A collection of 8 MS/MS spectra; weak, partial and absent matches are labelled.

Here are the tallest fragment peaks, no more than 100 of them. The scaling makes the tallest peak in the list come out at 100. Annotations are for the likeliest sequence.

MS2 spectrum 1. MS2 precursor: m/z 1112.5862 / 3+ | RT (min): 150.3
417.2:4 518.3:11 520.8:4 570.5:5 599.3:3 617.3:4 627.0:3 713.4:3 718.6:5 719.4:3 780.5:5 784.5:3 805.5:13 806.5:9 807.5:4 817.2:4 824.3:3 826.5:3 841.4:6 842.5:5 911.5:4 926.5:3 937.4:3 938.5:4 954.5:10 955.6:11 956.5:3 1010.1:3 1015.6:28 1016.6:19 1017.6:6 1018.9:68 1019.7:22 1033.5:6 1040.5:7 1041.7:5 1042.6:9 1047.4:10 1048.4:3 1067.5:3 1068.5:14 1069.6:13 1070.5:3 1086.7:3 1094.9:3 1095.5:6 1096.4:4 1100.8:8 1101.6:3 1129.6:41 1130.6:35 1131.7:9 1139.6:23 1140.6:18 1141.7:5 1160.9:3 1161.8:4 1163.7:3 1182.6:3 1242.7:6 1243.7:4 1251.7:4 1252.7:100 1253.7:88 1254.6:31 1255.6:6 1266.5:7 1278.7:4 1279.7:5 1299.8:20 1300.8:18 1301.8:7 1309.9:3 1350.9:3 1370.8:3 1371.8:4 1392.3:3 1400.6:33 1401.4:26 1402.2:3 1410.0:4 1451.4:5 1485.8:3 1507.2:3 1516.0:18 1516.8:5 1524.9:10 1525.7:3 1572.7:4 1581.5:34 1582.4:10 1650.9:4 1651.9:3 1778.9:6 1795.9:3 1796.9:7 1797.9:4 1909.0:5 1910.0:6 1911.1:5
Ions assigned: -
Putative IDs: no reliable match
Observed mass: 3334.737 Da

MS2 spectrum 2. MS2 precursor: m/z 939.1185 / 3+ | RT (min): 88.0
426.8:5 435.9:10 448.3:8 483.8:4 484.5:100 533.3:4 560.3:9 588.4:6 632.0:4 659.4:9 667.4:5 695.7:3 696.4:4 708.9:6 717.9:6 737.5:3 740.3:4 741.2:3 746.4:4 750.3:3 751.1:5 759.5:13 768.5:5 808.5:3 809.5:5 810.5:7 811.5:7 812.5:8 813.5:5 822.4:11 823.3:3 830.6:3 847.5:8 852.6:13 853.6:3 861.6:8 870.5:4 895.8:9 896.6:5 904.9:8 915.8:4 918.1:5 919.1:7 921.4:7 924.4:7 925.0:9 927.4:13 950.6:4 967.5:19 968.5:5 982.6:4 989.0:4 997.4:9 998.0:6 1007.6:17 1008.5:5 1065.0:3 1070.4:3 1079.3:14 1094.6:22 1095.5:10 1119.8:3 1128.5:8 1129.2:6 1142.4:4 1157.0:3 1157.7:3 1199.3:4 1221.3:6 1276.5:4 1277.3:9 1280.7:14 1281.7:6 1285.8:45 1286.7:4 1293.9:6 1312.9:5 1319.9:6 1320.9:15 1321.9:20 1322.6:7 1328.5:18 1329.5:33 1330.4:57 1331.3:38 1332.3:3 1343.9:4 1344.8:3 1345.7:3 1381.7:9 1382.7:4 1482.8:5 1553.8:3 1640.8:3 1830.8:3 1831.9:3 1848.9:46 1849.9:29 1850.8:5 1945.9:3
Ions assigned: 560.3 = y6 | 659.4 = y7 +V | 822.4 = y8 +Y | 1007.6 = y10 +GQ | 1094.6 = y11 +S | 1280.7 = y12 +W | 1381.7 = y13 +T | 1482.8 = y14 +T | 1553.8 = y15 +A | 1640.8 = y16 +S | 1848.9 = y18 +AH | 982.6 = y19^2 +N[Deamidated] | 1199.3 = y22^2 +NYR | 533.3 = b2 +[TMTpro]-NN | 696.4 = b3 +Y | 426.8 = b4^2 +R | 967.5 = b5 +N[Deamidated] | 484.5 = b5^2 | 588.4 = b7^2 +AH | 667.4 = b9^2 +SA | 717.9 = b10^2 +T | 861.6 = b12^2 +TW | 904.9 = b13^2 +S | 997.4 = b15^2 +GQ | 1079.3 = b16^2 +Y | 1128.5 = b17^2 +V | 1221.3 = b20^2 +GGA | 1285.8 = b21^2 +E | 1320.9 = b22^2 +A | 1945.9 = y19-H2O | 759.5 = b11-H2O^2 | 852.6 = b4 or b12-H2O^2 | 823.3 = y8 M+1 | 968.5 = b5 M+1 | 1008.5 = y10 M+1 | 1095.5 = y11 M+1 | 1281.7 = y12 M+1 | 1382.7 = y13 M+1 | 1849.9 = y18 M+1
Putative IDs:
1. [TMTpro]-NNYRN[Deamidated]AHSATTWSGQYVGGAEAR 95%
Bonds covered: 18 of 22 | Observed mass: 2814.334 Da

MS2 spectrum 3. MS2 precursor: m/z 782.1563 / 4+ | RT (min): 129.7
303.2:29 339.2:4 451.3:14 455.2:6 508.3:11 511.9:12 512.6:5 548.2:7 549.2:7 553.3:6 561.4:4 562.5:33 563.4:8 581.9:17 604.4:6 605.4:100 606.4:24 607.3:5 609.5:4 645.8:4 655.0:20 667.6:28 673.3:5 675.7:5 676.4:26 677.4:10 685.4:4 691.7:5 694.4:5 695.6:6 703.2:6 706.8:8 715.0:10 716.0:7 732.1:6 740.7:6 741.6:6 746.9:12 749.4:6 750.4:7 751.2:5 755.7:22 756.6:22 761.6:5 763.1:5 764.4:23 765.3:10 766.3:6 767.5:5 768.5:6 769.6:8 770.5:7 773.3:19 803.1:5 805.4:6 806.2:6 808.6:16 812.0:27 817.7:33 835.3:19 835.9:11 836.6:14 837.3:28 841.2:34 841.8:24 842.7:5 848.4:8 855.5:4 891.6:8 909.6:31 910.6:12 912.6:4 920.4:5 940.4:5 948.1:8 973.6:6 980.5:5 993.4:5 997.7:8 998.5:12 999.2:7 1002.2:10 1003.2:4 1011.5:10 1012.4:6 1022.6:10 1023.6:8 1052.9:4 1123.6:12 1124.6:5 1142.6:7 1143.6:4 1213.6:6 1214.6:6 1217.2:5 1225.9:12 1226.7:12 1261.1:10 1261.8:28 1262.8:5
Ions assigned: 451.3 = y1 +K[TMTpro] | 508.3 = y2 +G | 605.4 = y3 +P | 303.2 = y3^2 | 676.4 = y4 +A | 973.6 = y16^2 | 1002.2 = y17^2 +G | 694.4 = b3 +[TMTpro]-EEM | 1022.6 = b6 +SQL | 1123.6 = b7 +T | 562.5 = b7^2 | 841.2 = b13^2 | 997.7 = b16^2 +VNV | 1225.9 = b20^2 | 1261.1 = b21^2 +A | 909.6 = y15^2 or b5 | 606.4 = y3 M+1 | 677.4 = y4 M+1 | 1023.6 = b6 M+1 | 1124.6 = b7 M+1
Putative IDs:
1. [TMTpro]-EEMSQLTGQNSGDVNVEIN[Deamidated]VAPGK[TMTpro] 30%
2. [TMTpro]-EEMSQLTGQN[Deamidated]SGDVNVEINVAPGK[TMTpro] 30%
3. [TMTpro]-EEMSQLTGQNSGDVN[Deamidated]VEINVAPGK[TMTpro] 15%
4. [TMTpro]-EEMSQLTGQNSGDVNVEINVAPGK[TMTpro] isolated at M+1 5%
5. something else 20%
Observed mass: 3124.596 Da

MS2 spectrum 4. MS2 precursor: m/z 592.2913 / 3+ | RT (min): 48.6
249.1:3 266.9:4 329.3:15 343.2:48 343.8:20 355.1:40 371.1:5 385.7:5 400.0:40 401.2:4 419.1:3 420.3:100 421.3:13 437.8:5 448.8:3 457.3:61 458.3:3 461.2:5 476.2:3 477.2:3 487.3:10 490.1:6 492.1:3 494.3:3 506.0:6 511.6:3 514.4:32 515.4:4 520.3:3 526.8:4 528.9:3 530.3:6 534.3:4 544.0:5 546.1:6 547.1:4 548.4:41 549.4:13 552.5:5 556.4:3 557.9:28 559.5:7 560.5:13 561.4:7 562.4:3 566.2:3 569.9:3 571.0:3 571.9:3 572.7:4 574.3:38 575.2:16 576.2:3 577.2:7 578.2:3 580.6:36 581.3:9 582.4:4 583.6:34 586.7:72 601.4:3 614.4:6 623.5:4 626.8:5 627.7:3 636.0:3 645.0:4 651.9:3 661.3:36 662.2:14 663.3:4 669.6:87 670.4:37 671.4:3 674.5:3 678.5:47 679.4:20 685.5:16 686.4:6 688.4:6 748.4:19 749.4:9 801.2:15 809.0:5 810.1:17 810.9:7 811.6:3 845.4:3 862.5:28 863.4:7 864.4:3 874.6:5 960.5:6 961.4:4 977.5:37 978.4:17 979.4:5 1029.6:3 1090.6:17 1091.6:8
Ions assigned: 487.3 = y4 | 574.3 = y5 +S | 661.3 = y6 +S | 748.4 = y7 +S | 862.5 = y8 +N | 977.5 = y9 +N[Deamidated] | 1090.6 = y10 +L | 614.4 = y11^2 +H | 678.5 = y12^2 +Q | 420.3 = b1 +[TMTpro]-D | 548.4 = b2 +Q | 685.5 = b3 +H | 343.2 = b3^2 | 400.0 = b4^2 +L | 457.3 = b5^2 +N[Deamidated] | 514.4 = b6^2 +N | 557.9 = b7^2 +S | 601.4 = b8^2 +S | 688.4 = b10^2 +SS | 801.2 = b12^2 +PQ | 530.3 = b2-H2O | 520.3 = a2 | 586.7 = parent-H2O^3 | 421.3 = b1 M+1 | 549.4 = b2 M+1 | 575.2 = y5 M+1 | 662.2 = y6 M+1 | 686.4 = b3 M+1 | 749.4 = y7 M+1 | 863.4 = y8 M+1 | 978.4 = y9 M+1 | 1091.6 = y10 M+1
Putative IDs:
1. [TMTpro]-DQHLN[Deamidated]NSSSSPQR 95%
Bonds covered: 11 of 12 | Observed mass: 1773.852 Da

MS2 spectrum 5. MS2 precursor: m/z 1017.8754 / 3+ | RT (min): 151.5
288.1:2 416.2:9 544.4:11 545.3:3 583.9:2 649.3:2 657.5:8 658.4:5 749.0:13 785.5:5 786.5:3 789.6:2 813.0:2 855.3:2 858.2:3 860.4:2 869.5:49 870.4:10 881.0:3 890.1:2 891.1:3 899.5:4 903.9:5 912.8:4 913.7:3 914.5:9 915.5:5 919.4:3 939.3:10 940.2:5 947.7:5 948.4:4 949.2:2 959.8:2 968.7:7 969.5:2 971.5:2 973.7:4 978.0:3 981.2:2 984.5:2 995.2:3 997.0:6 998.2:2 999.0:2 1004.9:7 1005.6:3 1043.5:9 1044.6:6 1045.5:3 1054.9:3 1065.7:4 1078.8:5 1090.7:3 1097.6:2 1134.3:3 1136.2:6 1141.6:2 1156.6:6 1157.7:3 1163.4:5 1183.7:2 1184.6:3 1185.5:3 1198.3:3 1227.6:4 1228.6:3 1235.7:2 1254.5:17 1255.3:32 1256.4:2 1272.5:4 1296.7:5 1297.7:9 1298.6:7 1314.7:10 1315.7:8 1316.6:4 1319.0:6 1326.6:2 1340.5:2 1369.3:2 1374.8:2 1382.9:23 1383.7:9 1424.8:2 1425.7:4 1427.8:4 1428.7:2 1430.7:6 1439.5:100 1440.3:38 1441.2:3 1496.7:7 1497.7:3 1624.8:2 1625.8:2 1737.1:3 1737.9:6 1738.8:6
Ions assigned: 288.1 = y2 +IR | 416.2 = y3 +Q | 544.4 = y4 +Q | 657.5 = y5 +L | 785.5 = y6 +Q | 914.5 = y7 +E | 1043.5 = y8 +E | 1156.6 = y9 +L | 1227.6 = y10 +A | 1314.7 = y11 +S | 1427.8 = y12 +I | 968.7 = b5 | 1184.6 = b7 +SQ[Deamidated] | 1297.7 = b8 +I | 1425.7 = b9 +Q | 1496.7 = b10 +A | 749.0 = b10^2 | 1624.8 = b11 +Q | 813.0 = b11^2 | 869.5 = b12^2 +I | 1254.5 = b19^2 | 1382.9 = b21^2 +QQ | 1439.5 = b22^2 +I | 1296.7 = y11-H2O | 939.3 = b14-H2O^2 | 545.3 = y4 M+1 | 915.5 = y7 M+1 | 969.5 = b5 M+1 | 1044.6 = y8 M+1 | 1157.7 = y9 M+1 | 1228.6 = y10 M+1 | 1298.6 = b8 M+1 | 1315.7 = y11 M+1 | 1428.7 = y12 M+1 | 1497.7 = b10 M+1 | 1625.8 = b11 M+1
Putative IDs:
1. [TMTpro]-YC[Carbamidomethyl]VQLSQ[Deamidated]IQAQISALEEQLQQIR 50%
2. [TMTpro]-YC[Carbamidomethyl]VQLSQIQ[Deamidated]AQISALEEQLQQIR 35%
3. [TMTpro]-YC[Carbamidomethyl]VQ[Deamidated]LSQIQAQISALEEQLQQIR 10%
The site of the modification is ambiguous.
Observed mass: 3050.604 Da

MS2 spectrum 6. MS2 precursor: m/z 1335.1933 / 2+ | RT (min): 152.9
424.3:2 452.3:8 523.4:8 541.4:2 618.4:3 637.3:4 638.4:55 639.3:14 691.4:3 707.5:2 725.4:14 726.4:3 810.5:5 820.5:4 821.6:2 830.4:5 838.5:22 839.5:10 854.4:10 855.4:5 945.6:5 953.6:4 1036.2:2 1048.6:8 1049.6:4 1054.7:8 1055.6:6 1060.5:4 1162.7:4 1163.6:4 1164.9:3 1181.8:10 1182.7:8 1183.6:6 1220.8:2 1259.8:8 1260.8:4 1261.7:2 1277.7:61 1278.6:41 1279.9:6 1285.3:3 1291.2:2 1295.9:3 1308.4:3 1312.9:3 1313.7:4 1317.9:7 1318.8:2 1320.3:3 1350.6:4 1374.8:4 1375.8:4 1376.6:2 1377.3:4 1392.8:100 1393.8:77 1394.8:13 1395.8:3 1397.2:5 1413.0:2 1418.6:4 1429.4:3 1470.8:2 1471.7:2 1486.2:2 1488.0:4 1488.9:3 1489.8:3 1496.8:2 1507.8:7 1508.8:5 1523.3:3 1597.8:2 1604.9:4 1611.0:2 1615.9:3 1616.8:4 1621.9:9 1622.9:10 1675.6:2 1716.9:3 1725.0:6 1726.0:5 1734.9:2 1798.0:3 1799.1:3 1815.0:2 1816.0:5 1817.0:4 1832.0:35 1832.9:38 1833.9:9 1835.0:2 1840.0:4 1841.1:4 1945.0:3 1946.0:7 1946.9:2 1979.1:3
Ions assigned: 691.4 = y6 | 854.4 = y7 +Y | 953.6 = y8 +V | 1054.7 = y9 +T | 1392.8 = y12 +PLQ | 1507.8 = y13 +D | 1621.9 = y14 +N | 1734.9 = y15 +I | 1832.0 = y16 +P | 1945.0 = y17 +L | 452.3 = b1 +[TMTpro]-F | 523.4 = b2 +A | 638.4 = b3 +N[Deamidated] | 725.4 = b4 +S | 838.5 = b5 +L | 1048.6 = b7 +PI | 1162.7 = b8 +N | 1277.7 = b9 +D | 1488.0 = b11 +PL | 1615.9 = b12 +Q | 1816.0 = b14 +TV | 1979.1 = b15 +Y | 1375.8 = y12-NH3 | 1489.8 = y13-H2O | 1604.9 = y14-NH3 | 1815.0 = y16-NH3 | 707.5 = b4-H2O | 820.5 = b5-H2O | 1259.8 = b9-H2O | 1470.8 = b11-NH3 | 1798.0 = b14-H2O | 424.3 = a1 | 810.5 = a5 | 639.3 = b3 M+1 | 726.4 = b4 M+1 | 839.5 = b5 M+1 | 855.4 = y7 M+1 | 1049.6 = b7 M+1 | 1055.6 = y9 M+1 | 1278.6 = b9 M+1 | 1393.8 = y12 M+1 | 1471.7 = b11-NH3 M+1 | 1488.9 = b11 M+1 | 1508.8 = y13 M+1 | 1616.8 = b12 M+1 | 1622.9 = y14 M+1 | 1817.0 = b14 M+1 | 1832.9 = y16 M+1
Putative IDs:
1. [TMTpro]-FAN[Deamidated]SLPINDPLQTVYQLMSGR 98%
Bonds covered: 14 of 20 | Observed mass: 2668.372 Da

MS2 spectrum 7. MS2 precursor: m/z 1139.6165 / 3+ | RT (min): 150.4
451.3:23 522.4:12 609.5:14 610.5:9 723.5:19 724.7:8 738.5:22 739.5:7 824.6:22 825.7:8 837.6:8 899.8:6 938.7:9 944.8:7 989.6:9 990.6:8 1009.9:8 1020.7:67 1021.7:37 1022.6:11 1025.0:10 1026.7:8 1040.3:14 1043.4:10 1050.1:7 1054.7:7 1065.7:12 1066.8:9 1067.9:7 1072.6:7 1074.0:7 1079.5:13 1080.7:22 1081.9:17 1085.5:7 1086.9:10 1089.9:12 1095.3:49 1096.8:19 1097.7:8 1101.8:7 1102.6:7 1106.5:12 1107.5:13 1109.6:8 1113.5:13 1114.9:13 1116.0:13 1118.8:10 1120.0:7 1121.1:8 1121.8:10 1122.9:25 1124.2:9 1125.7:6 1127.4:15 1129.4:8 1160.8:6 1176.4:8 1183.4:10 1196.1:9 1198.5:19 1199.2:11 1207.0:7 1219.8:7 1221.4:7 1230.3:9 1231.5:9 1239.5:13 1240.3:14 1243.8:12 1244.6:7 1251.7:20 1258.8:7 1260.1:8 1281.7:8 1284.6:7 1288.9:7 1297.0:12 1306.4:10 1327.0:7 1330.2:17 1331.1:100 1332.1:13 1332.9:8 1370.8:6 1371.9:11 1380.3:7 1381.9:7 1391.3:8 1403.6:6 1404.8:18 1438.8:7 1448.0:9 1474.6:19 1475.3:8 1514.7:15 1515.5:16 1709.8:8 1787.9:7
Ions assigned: 451.3 = y1 +K[TMTpro] | 522.4 = y2 +A | 609.5 = y3 +S | 738.5 = y4 +E | 837.6 = y5 +V | 938.7 = y6 +T | 1284.6 = y9 +MQS | 1043.4 = y17^2 | 1121.1 = y19^2 +GV | 1198.5 = y21^2 +PG | 723.5 = b4 | 824.6 = b5 +T | 1020.7 = b7 +PV | 1009.9 = b18^2 | 1122.9 = b20-H2O^2 | 1230.3 = b22-H2O^2 | 724.7 = b4 M+1 | 739.5 = y4 M+1 | 825.7 = b5 M+1 | 1021.7 = b7 M+1
Putative IDs:
1. [TMTpro]-ASFITPVPGGVGPMTVAMLMQSTVESAK[TMTpro] isolated at M+2 65%
2. [TMTpro]-ASFITPVPGGVGPMTVAMLMQ[Deamidated]STVESAK[TMTpro] isolated at M+1 35%
Either deamidation, or the instrument picked a heavier isotope.
Observed mass: 3415.828 Da (M+2 peak)

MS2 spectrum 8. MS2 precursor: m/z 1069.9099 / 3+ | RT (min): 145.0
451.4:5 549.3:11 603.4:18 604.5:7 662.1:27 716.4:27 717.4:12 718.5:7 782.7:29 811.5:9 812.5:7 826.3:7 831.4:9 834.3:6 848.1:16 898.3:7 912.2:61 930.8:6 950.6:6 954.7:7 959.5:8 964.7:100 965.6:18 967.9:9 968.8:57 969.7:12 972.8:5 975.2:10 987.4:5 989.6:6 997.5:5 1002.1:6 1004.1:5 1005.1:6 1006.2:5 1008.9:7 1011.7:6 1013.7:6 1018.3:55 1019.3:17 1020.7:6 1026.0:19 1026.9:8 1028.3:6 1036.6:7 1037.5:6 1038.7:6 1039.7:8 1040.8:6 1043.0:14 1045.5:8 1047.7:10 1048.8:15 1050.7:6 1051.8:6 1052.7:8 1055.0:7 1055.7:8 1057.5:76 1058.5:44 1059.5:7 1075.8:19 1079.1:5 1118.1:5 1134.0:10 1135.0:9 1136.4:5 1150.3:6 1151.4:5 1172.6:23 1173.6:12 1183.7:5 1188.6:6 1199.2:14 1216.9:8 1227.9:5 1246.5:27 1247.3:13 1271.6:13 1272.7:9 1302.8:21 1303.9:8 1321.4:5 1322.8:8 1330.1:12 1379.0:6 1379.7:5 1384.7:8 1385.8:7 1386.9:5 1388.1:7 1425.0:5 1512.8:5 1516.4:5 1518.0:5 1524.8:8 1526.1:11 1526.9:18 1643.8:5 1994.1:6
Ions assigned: 603.4 = y5 | 716.4 = y6 +I | 831.4 = y7 +D | 1057.5 = y9 +PE | 1172.6 = y10 +D | 1271.6 = y11 +V | 1384.7 = y12 +L | 1512.8 = y13 +Q | 1643.8 = y14 +M | 1216.9 = y18^2 | 811.5 = y18^3 | 1330.1 = y20^2 +LI | 549.3 = b2 +[TMTpro]-ED | 1322.8 = b6 | 662.1 = b6^2 | 782.7 = b8^2 +LQ | 848.1 = b9^2 +M | 912.2 = b10^2 +Q | 968.8 = b11^2 +L | 1018.3 = b12^2 +V | 1075.8 = b13^2 +D | 1188.6 = b15^2 +PE | 1246.5 = b16^2 +D | 1302.8 = b17^2 +I | 959.5 = b11-H2O^2 | 717.4 = y6 M+1 | 1058.5 = y9 M+1 | 1173.6 = y10 M+1 | 1272.7 = y11 M+1 | 1385.8 = y12 M+1
Putative IDs:
1. [TMTpro]-EDLIK[TMTpro]DLQMQLVDPEDIPAMER isolated at M+1 99%
Bonds covered: 12 of 21 | Observed mass: 3206.708 Da (M+1 peak)

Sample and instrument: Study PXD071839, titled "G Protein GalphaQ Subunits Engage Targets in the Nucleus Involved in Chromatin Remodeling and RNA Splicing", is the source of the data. Sample from Homo sapiens. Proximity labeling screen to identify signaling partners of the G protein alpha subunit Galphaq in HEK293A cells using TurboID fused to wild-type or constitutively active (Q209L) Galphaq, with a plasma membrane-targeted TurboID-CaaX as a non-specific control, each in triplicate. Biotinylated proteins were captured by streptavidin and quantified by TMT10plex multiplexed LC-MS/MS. Sample details: strain: HEK293A; material: cells; extract: streptavidin pulldown of biotinylated proteins; multiplexed conditions: Galphaq(Q209L)-TurboID, Galphaq(wild type)-TurboID, TurboID-CaaX control. Enzymatic digestion was performed using trypsin. Instrument: Orbitrap Fusion; fragmentation: CID. Fragment tolerance: 0.5 m/z.